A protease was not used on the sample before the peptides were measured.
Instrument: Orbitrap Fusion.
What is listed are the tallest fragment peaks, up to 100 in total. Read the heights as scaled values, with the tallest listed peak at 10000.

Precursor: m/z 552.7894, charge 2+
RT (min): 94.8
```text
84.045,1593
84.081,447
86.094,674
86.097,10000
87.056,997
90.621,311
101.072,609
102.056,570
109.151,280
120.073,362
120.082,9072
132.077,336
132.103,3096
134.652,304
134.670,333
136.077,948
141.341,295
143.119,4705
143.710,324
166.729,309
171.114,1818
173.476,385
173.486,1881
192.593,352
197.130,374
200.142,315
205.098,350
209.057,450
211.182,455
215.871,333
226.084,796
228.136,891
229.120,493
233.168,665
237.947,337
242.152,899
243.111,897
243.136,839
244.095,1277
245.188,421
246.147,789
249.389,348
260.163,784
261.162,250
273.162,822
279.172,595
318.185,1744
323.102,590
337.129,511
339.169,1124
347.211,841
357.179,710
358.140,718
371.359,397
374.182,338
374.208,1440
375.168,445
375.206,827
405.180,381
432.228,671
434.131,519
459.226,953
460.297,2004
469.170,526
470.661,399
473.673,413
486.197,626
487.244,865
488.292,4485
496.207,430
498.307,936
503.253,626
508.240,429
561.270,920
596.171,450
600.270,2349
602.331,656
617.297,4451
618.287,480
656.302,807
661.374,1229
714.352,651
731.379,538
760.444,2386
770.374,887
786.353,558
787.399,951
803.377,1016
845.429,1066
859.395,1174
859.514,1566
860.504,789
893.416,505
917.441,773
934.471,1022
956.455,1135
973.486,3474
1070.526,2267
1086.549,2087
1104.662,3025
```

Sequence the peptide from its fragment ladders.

The precursor sits at m/z 552.7894 with charge 2+, so the neutral mass is 1103.564 Da.

y-ion ladder, read starting at the C-terminus, from H2O plus a proton (19.018):
y1 132.103: +113.085 = L/I
y2 260.163: +128.060 = Q
y3 374.208: +114.045 = N
y4 503.253: +129.045 = E
y5 617.297: +114.044 = N
y7 787.399: +170.102 = tentatively A + V, or G + L/I, order unknown
y8 934.471: +147.072 = F
End of the y ladder to MH+: 170.10 = tentatively A + V, or G + L/I, order unknown

From a start of one proton (1.007), the b ions read from the N-terminal end:
b2 171.114: +170.107 = tentatively A + V, or G + L/I, order unknown
b3 318.185: +147.071 = F
b4 375.206: +57.021 = G
b5 488.292: +113.086 = L/I
b6 602.331: +114.039 = N
b7 731.379: +129.048 = E
b8 845.429: +114.050 = N
b9 973.486: +128.057 = Q
Remainder from the last b ion to MH+ minus water: 113.07 = L/I

These steps get as far as [170.107]FGLNENQL, leaving the gaps open. Leu and Ile weigh the same, so both are written L.

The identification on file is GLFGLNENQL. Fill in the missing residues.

Gap 170.107 -> GL (170.106)
Total: 1103.561 Da calculated, 1103.564 Da from the precursor.

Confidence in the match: very strong, 99%
Interpreted peaks: imm(E-H2O) = 84.05; imm(L/I) = 86.10; imm(N) = 87.06; imm(Q) = 101.07; imm(E) = 102.06; imm(F) = 120.08; y1 = 132.10; a2 = 143.12; b2 = 171.11; int(LN-CO) = 200.14; int(FG) = 205.10; int(NE-H2O) = 226.08; int(LN) = 228.14; int(LF-CO) = 233.17; y2-H2O = 242.15; int(NQ) = 243.11; y2-NH3 = 243.14; int(NE) = 244.10; y2 = 260.16; int(LF) = 261.16; b3 = 318.19; a4 = 347.21; y3-NH3 = 357.18; int(NEN) = 358.14; y3 = 374.21; b4 = 375.21; int(FGLN) = 432.23; a5 = 460.30; int(NENQ) = 486.20; b5 = 488.29; y4 = 503.25; y5-NH3 = 600.27; b6 = 602.33; y5 = 617.30; b7-NH3 = 714.35; b7 = 731.38; y7-NH3 = 770.37; y7 = 787.40; b8 = 845.43; y8-NH3 = 917.44; y8 = 934.47; b9-NH3 = 956.46; b9 = 973.49